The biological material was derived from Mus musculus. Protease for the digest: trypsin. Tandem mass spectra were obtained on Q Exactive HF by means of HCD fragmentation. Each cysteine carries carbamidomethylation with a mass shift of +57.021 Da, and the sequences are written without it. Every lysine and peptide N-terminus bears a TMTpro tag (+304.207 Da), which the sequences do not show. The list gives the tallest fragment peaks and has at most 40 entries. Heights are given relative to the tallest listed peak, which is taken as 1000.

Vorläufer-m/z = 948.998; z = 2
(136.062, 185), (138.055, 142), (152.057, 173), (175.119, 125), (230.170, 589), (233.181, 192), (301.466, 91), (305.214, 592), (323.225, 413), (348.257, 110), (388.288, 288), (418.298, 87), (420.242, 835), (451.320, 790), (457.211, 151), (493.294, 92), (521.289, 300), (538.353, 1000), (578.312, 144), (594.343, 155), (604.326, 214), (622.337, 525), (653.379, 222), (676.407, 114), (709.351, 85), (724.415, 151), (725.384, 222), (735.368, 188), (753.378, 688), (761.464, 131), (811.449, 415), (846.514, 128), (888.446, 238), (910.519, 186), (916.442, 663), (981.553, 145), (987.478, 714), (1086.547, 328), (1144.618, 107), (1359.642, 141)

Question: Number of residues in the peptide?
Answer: Peptide length = 12 residues.

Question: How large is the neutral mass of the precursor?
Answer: It comes to 1895.981 Da, via (m/z − 1.00728) × 2.

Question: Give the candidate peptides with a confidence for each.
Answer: DTTMYAVSADSK
Probability correct: 0.99

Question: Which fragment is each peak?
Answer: 305.214 -> tag ion, 420.242 -> b1, 451.320 -> y1, 493.294 -> a2, 521.289 -> b2, 538.353 -> y2, 594.343 -> a3, 604.326 -> b3-H2O, 622.337 -> b3, 653.379 -> y3, 724.415 -> y4, 725.384 -> a4, 735.368 -> b4-H2O, 753.378 -> b4, 811.449 -> y5, 888.446 -> a5, 910.519 -> y6, 916.442 -> b5, 981.553 -> y7, 987.478 -> b6, 1086.547 -> b7, 1144.618 -> y8, 1359.642 -> b10

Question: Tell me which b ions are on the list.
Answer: b1, b2, b3, b4, b5, b6, b7 and b10.

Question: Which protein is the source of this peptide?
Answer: Mitochondrial-processing peptidase subunit alpha (Pmpca, Q9DC61), residues 146 to 157.

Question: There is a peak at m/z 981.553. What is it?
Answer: The signal at m/z 981.553 is annotated y7: the last 7 residues (AVSADSK), charge 1+.